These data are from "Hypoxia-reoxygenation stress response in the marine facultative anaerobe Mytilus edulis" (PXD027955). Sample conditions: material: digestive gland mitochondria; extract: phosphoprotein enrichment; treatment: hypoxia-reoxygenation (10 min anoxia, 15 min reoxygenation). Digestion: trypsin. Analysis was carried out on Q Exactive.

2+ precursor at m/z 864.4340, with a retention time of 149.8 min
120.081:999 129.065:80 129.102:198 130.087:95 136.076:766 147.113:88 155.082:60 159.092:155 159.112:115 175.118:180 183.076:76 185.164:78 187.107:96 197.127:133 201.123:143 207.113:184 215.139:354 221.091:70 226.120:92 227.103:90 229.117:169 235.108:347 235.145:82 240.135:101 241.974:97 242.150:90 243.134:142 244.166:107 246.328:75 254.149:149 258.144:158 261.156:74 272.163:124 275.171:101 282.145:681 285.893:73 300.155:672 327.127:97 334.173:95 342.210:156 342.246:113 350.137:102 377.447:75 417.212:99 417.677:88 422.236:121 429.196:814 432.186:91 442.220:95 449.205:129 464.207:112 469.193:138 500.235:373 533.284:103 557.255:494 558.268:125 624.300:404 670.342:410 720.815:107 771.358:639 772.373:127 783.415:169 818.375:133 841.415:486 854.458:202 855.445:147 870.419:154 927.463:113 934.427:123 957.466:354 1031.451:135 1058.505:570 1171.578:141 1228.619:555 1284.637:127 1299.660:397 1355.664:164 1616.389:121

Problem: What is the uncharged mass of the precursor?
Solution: Taking the proton mass 1.00728 off the m/z and then multiplying by 2 gives 1726.853 Da.

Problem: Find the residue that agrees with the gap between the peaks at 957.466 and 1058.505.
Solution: A residue mass of 101.048, that of threonine (T), matches the observed gap of 101.039.

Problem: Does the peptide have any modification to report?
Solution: Yes (acetylation on the N-terminus).

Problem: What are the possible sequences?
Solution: [Acetyl]-ASVEAGITSVFSDFQK 90%

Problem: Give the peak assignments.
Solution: 120.08 -> immonium F, 129.07 -> AG internal, 129.10 -> y_1-H2O, 130.09 -> y_1-NH3, 147.11 -> y_1, 159.11 -> SV-CO internal, 183.08 -> b_2-H2O, 187.11 -> SV internal, 197.13 -> IT-H2O internal, 201.12 -> VE-CO internal, 207.11 -> FS-CO internal, 215.14 -> IT internal, 229.12 -> VE internal, 235.11 -> FS internal, 242.15 -> AGI internal, 258.14 -> y_2-NH3, 272.16 -> a_3, 275.17 -> y_2, 282.15 -> b_3-H2O, 300.16 -> b_3, 334.17 -> SVF internal, 350.14 -> FSD internal, 422.24 -> y_3, 429.20 -> b_4, 449.21 -> VFSD internal, 500.24 -> b_5, 557.26 -> b_6, 624.30 -> y_5, 670.34 -> b_7, 771.36 -> y_6, 870.42 -> y_7, 957.47 -> y_8, 1058.51 -> y_9, 1171.58 -> y_10, 1228.62 -> y_11, 1299.66 -> y_12

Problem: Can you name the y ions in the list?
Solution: y1, y2, y3, y5, y6, y7, y8, y9, y10, y11 and y12.

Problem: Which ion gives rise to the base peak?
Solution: The ion observed at m/z 120.081 is immonium F. It represents the immonium ion of phenylalanine.